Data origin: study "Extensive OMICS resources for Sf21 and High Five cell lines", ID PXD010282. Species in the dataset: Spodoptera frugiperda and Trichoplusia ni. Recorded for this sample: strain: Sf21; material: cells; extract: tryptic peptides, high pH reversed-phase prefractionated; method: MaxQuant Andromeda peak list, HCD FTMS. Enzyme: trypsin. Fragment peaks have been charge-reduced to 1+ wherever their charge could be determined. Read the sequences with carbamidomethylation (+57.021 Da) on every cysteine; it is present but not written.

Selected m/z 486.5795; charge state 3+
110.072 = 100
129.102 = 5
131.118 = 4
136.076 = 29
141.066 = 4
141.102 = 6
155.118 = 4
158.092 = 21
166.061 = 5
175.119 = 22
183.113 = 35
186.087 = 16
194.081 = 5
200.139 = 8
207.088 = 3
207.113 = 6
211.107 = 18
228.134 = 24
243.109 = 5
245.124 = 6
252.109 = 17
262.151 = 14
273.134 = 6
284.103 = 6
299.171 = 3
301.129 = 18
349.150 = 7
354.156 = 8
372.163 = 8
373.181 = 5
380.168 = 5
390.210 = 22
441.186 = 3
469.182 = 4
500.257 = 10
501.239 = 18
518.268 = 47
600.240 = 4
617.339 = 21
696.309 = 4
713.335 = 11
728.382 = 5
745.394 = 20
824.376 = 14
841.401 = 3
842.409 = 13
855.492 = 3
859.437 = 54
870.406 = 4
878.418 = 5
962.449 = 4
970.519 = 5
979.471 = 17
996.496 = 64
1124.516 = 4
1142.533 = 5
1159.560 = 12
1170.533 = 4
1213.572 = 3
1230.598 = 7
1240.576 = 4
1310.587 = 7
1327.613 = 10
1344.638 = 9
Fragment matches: {"y1": 175.12, "y2": 262.15, "y3": 390.21, "y4": 518.27, "y5": 617.34, "y6": 745.39, "y7": 859.44, "y8": 996.50, "y9": 1159.56, "y10": 1230.60, "y11": 1344.64, "b2": 228.13, "b3": 299.17, "b6": 713.34, "b7": 841.40, "y1-NH3": 158.09, "y2-NH3": 245.12, "y3-NH3": 373.18, "y4-H2O": 500.26, "y4-NH3": 501.24, "y7-NH3": 842.41, "y8-NH3": 979.47, "y9-NH3": 1142.53, "y10-NH3": 1213.57, "y11-NH3": 1327.61, "b2-NH3": 211.11, "b6-NH3": 696.31, "a2": 200.14, "internal NA": 186.09, "internal NQ": 243.11, "internal HN": 252.11, "internal YH-CO": 273.13, "internal YH": 301.13, "internal NAY": 349.15, "internal HNQ": 380.17, "imm H": 110.07, "imm Y": 136.08}
Sequence: LNAYHNQVQQSR
Estimated probability: 99%
Modified residues: none
Theoretical neutral mass: 1456.7171 Da
Precursor mass error: -0.3 ppm
Matched intensity: 80%
Bonds covered: 11 of 11